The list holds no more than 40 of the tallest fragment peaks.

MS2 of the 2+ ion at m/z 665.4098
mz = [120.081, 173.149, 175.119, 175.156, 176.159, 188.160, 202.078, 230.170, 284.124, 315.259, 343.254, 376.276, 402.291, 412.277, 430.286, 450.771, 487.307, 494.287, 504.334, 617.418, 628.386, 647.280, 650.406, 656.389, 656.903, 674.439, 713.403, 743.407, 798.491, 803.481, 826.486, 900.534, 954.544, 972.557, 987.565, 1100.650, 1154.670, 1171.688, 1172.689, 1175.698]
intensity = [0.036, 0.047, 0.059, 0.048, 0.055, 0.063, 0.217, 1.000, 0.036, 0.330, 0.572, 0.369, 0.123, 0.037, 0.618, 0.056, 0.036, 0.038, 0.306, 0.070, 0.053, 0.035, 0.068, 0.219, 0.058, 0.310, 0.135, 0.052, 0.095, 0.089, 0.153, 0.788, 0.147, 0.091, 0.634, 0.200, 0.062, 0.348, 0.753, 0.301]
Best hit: [+229.1629]-LSPEGIQK[+229.1629] (prob. 0.99)
Modified residues: a TMT 6/10/11-plex tag on the N-terminus and a TMT 6/10/11-plex tag on K8 | Chemical formula: C54[13C]8H106N12[15N]2O17 | Calculated mass: 1328.8069 Da | Error: -1.4 ppm | Explained intensity: 69% | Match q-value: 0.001 | Neutral mass: 1328.805 Da | Order not fixed by the main ion series: none
Annotation:
y(1)+	376.276
y(2)+	504.334
y(3)+	617.418
y(4)+	674.439
y(5)+	803.481
y(6)+	900.534
y(6)++	450.771
y(7)+	987.565
y(7)++	494.287
b(1)+	343.254
b(2)+	430.286
b(5)+	713.403
b(6)+	826.486
b(7)+	954.544
y(2)-NH3+	487.307
b(2)-H2O+	412.277
a(1)+	315.259
a(2)+	402.291
a(6)+	798.491
precursor-NH3++	656.903
int PEG	284.124
intact tag	230.170

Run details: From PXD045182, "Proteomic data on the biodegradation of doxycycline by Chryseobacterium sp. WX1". Organism: Chryseobacterium sp. P567. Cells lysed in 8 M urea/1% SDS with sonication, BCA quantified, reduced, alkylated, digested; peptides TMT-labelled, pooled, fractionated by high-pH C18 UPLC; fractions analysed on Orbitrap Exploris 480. Conditions of this sample: strain: WX1; material: cells; time: 24 h; medium: doxycycline degradation medium. Digestion enzyme: trypsin. MS2 spectra: HCD, acquired on Orbitrap Exploris 480.